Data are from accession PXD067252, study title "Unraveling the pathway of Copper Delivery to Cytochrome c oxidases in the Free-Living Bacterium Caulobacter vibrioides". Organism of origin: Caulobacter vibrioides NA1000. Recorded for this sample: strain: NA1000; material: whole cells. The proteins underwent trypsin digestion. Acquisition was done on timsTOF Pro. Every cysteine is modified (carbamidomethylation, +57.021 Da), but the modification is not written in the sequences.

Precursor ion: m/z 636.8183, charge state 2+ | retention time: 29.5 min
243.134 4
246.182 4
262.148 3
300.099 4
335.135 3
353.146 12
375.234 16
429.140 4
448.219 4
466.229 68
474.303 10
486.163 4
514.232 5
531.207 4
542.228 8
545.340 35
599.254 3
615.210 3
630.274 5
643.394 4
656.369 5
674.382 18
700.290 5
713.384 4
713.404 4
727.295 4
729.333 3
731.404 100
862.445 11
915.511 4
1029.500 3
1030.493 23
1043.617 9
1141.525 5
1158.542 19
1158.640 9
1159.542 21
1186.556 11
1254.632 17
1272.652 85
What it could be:
- LEN[-17.0265]AMGEAVISR (0.75)
- none of these (0.25)
Peak assignments: 262.148 y2 +SR | 375.234 y3 +I | 474.303 y4 +V | 545.340 y5 +A | 674.382 y6 +E | 731.404 y7 +G | 862.445 y8 +M | 1030.493 y10 +N[-17.0265]A | 1159.542 y11 +E | 243.134 b2 +LE | 542.228 b5 +N[-17.0265]AM | 599.254 b6 +G | 656.369 y6-H2O | 1141.525 y11-H2O | 514.232 a5 | 300.099 internal N[-17.0265]AM | 429.140 internal EN[-17.0265]AM